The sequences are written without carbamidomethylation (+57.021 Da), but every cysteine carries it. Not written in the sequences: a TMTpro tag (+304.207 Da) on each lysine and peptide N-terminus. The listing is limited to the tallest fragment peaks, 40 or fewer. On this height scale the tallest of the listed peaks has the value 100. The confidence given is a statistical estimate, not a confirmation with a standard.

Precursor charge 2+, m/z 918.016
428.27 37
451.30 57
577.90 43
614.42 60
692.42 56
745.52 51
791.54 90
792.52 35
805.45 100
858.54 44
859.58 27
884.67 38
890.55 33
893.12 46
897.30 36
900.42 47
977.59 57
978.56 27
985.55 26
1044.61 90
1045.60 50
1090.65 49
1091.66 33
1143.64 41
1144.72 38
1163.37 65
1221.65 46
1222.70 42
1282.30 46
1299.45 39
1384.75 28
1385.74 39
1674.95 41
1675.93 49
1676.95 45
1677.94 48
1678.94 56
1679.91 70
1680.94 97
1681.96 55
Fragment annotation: y1 at 451.30, y2 at 614.42, y3 at 745.52, y4 at 858.54, y6 at 1044.61, y7 at 1143.64, b5 at 692.42, b6 at 791.54, b8 at 977.59, b9 at 1090.65, b10 at 1221.65, b11 at 1384.75, b6 M+1 at 792.52, y4 M+1 at 859.58, b8 M+1 at 978.56, y6 M+1 at 1045.60, b9 M+1 at 1091.66, y7 M+1 at 1144.72, b10 M+1 at 1222.70
Candidate: GSGSVVGELMYK
Certainty: 0.99
Lower-ranked matches: none
Modified residues: only the fixed ones
Calculated monoisotopic mass: 1834.0156 Da
Matched intensity: 47%
Bond coverage: 6 of 11

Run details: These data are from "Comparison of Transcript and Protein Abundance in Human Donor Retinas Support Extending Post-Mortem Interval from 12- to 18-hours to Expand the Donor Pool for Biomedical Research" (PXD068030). The sample material stems from Homo sapiens. Conditions of this sample: material: retina (macular punch inferior to fovea); mixed in multiplex: post-mortem interval 12 h and 18 h, 7 donors; fraction: high pH fraction 29% acetonitrile. Enzymatic digestion was performed using trypsin. The fragmentation method was CID, and the measurements were made on Orbitrap Eclipse. Low-resolution MS/MS; allow 0.5 m/z on fragment masses.